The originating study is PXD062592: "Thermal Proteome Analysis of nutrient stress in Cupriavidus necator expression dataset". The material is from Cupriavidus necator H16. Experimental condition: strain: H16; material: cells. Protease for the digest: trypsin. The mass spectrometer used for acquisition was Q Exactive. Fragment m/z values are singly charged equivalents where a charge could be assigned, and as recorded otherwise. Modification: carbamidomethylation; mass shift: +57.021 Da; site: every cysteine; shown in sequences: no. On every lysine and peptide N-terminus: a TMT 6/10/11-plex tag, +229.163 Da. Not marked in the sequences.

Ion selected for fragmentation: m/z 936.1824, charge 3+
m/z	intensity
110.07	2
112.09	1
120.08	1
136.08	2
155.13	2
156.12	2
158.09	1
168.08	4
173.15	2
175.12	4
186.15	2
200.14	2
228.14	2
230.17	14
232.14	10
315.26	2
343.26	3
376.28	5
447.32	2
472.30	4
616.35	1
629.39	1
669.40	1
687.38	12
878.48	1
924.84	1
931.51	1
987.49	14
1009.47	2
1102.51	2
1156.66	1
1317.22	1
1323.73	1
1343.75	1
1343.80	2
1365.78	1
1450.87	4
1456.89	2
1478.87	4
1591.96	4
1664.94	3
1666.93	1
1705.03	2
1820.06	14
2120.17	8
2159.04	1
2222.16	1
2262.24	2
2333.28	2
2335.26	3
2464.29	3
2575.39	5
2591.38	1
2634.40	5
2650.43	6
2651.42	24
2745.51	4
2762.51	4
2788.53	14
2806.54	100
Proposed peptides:
* IEIGKENTIIIDGAGDAAAIEGR plus a sodium ion in place of a proton (+21.982 Da), site not determined	0.90
Protein: Chaperonin GroEL (groEL, Q0KDR7) | Protein's organism: Cupriavidus necator | Precursor neutral mass: 2805.525 Da
Explained peaks:
imm(R-NH3)	112.09
y_1-NH3	158.09
y_1	175.12
tag ion	230.17
y_2	232.14
a_1	315.26
b_1	343.26
b_2	472.30
y_6	616.35
y_7	687.38
y_11	987.49
y_12	1102.51
b_8	1365.78
a_9	1450.87
b_9	1478.87
b_10	1591.96
b_11	1705.03
b_12	1820.06
b_16	2120.17
y_20	2222.16
b_18	2262.24
b_19	2333.28
y_21	2335.26
y_22	2464.29
b_21	2575.39
p	2806.54